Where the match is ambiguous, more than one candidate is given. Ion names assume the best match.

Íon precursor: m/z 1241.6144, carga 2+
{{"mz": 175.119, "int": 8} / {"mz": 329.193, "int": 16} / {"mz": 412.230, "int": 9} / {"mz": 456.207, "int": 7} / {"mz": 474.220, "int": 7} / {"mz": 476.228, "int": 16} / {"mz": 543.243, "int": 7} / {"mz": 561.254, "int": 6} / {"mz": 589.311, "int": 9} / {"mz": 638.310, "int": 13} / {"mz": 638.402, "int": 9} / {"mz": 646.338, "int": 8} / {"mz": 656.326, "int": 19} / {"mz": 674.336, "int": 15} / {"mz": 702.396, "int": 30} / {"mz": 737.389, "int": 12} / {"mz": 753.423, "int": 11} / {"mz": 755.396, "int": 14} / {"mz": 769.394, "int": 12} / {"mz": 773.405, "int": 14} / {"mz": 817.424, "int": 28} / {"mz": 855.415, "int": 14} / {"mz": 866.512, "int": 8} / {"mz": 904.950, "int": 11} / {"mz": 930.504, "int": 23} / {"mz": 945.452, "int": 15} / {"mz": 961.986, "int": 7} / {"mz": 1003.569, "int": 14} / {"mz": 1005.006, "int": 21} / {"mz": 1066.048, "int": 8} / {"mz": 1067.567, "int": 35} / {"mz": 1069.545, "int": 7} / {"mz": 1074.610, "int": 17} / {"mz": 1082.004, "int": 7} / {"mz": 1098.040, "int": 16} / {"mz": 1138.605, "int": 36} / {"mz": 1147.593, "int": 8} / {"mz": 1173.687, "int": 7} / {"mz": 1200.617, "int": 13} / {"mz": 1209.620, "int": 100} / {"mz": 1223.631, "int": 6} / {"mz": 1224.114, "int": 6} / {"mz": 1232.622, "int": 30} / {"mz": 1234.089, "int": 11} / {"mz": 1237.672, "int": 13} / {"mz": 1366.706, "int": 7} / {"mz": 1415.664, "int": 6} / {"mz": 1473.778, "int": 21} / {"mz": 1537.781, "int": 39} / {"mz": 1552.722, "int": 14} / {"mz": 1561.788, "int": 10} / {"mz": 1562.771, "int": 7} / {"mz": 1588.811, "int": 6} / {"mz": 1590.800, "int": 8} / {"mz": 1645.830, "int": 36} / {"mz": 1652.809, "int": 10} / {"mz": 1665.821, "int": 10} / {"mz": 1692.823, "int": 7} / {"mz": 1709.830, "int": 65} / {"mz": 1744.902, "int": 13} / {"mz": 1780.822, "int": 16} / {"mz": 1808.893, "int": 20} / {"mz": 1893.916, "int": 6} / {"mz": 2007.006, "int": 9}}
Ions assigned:
175.119,y1
329.193,y3
476.228,y4
589.311,y5
702.396,y6
817.424,y7
930.504,y8
1067.567,y9
1138.605,y10
1237.672,y11
1366.706,y12
1537.781,y14
769.394,y14^2
1652.809,y15
1709.830,y16
855.415,y16^2
1808.893,y17
904.950,y17^2
1005.006,y19^2
1098.040,y21^2
474.220,b5
561.254,b6
674.336,b7
773.405,b8
945.452,b10
1415.664,b15
1552.722,b16
1665.821,b17
1780.822,b18
1893.916,b19
2007.006,b20
412.230,y4-64
638.402,y6-64
753.423,y7-64
866.512,y8-64
1003.569,y9-64
1074.610,y10-64
1473.778,y14-64
737.389,y14-64^2
1588.811,y15-64
1645.830,y16-64
1744.902,y17-64
1066.048,y21-64^2
456.207,b5-18
543.243,b6-18
656.326,b7-18
755.396,b8-18
646.338,a7
1209.620,precursor-64^2
1232.622,precursor-18^2
Leading candidate: TSVGESLVGDGNEVAHIDLIM[Oxidation]GPR
Certainty: confident
PTMs: oxidation on M21
Calculated mass: 2481.2170 Da
Intensity explained: 88%
Bond coverage: 18 of 23
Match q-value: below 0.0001
Protein: 5,6,7,8-tetrahydromethanopterin hydro-lyase (fae, A0A3G8M758)
Location: 27-50
Precursor neutral mass: 2481.214 Da

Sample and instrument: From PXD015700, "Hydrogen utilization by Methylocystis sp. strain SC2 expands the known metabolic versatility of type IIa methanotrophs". Taxon: Methylocystis hydrogenophila. Conditions of this sample: strain: SC2; material: cells. Enzymatic digestion was performed using trypsin. Analysis was carried out on Q Exactive.